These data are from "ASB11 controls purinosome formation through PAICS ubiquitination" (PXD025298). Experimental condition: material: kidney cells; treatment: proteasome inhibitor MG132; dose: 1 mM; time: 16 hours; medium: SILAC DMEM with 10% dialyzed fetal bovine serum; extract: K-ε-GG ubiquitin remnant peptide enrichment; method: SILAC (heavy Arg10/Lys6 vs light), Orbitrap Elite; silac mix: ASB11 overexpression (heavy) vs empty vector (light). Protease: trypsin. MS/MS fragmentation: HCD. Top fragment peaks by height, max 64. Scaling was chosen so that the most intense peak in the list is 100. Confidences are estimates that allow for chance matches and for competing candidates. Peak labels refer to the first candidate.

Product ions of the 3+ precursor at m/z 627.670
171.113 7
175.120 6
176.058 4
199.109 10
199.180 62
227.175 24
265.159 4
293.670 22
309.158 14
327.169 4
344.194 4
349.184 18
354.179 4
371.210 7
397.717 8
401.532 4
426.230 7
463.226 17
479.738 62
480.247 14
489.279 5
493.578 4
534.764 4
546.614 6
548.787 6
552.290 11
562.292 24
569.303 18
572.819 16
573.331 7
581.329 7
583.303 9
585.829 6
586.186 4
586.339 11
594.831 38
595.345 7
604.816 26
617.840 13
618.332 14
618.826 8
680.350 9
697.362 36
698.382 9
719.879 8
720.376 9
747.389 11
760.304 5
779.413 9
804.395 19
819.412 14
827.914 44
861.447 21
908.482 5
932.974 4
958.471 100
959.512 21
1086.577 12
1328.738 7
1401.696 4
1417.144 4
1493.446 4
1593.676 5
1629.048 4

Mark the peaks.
{"171.11": "internal-PT-CO", "175.12": "y1", "199.11": "internal-PT", "199.18": "a2", "227.18": "b2", "309.16": "internal-PTQ-H2O", "327.17": "internal-PTQ", "349.18": "y3", "371.21": "internal-QK(+114.04)", "463.23": "y4", "479.74": "y10^2", "480.25": "y10^2 iso1", "534.76": "y11-H2O^2", "562.29": "y5", "569.30": "internal-PTQK(+114.04)", "697.36": "internal-PTQK(+114.04)Q", "747.39": "y7", "804.40": "y8", "819.41": "y15-NH3^2", "827.91": "y15^2", "958.47": "y10"}

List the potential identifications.
#1 LLPTQK(+114.04)QPGGGQVNSSR (99%)

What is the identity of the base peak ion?
m/z 958.471 is due to y10, that is, the last 10 residues (PGGGQVNSSR), charge 1+.